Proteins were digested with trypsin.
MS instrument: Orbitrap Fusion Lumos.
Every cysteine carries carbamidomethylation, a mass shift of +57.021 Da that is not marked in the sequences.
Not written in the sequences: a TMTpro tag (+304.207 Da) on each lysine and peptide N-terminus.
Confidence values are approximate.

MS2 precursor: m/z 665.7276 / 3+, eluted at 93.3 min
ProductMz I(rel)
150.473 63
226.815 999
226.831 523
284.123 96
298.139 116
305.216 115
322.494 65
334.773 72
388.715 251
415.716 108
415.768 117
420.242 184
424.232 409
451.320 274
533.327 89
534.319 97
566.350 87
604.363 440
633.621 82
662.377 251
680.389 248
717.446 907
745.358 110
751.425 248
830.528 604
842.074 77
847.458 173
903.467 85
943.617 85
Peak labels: 451.320 is y1 +K; 566.350 is y2 +D; 680.389 is y3 +N; 751.425 is y4 +A; 420.242 is b1 +N(+0.98); 533.327 is b2 +L; 604.363 is b3 +A; 717.446 is b4 +L; 830.528 is b5 +L; 943.617 is b6 +L; 662.377 is y3-H2O; 305.216 is intact tag
Best candidate: N(+0.98)LALLLDSVANDK
Conf.: almost certain
Error: +3.2 ppm
Share of listed intensity explained: 51%
Bonds covered: 10 of 12
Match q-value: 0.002
Order not shown by the fragments: D7-V9